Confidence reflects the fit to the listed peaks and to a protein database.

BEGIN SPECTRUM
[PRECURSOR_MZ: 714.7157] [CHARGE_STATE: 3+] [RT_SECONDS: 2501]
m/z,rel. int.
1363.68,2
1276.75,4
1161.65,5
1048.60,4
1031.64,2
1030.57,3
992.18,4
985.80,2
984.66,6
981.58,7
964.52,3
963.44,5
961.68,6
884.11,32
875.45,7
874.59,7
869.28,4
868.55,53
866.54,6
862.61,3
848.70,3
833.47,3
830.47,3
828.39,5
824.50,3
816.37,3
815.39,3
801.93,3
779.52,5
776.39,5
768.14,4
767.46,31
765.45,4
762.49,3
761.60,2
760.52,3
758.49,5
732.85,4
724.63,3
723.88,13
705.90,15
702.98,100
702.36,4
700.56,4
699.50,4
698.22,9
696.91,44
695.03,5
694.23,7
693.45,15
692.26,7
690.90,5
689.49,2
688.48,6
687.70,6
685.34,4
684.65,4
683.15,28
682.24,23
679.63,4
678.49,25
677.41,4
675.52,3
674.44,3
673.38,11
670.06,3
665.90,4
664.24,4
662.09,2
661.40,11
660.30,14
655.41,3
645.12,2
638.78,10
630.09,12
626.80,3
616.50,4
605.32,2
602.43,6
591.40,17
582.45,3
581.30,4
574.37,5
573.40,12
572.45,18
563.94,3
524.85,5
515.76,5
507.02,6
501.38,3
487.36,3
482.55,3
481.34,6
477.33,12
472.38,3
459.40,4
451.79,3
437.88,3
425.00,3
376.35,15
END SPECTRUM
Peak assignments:
y1	376.35
y2	477.33
y3	591.40
y4	678.49
y5	779.52
y6	866.54
y7	981.58
b3	501.38
b4	602.43
b6	760.52
b7	874.59
b9	1048.60
b10	1161.65
b11	1276.75
b11(2+)	638.78
b12	1363.68
b12(2+)	682.24
b16(2+)	884.11
y2-H2O	459.40
b10-H2O(2+)	572.45
b11-H2O(2+)	630.09
b12-H2O(2+)	673.38
b13-H2O(2+)	723.88
b14-H2O(2+)	767.46
y4 isotope	679.63
Sequence: [TMT6plex]-GLTTTGNSSLN[Deamidated]STSNTK[TMT6plex] (high)
Theoretical neutral mass: 2141.1218 Da; Error: +1.6 ppm; Backbone bonds with an ion: 12 of 16; Protein: Zinc finger RNA-binding protein (ZFR, Q96KR1)

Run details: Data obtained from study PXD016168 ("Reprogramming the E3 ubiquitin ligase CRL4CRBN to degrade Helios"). Sample species: Homo sapiens. Experimental condition: run type: fraction series; strain: Jurkat; material: cells; health: T-cell acute lymphoblastic leukemia cell line; time: 4 hours; tmt channels: vehicle (DMSO) x3, ALV1 1 µM, ALV2 1 µM; fraction: 9. Digest: trypsin. MS instrument: Orbitrap Fusion Lumos | fragmentation: CID. Fragment tolerance: 0.5 m/z.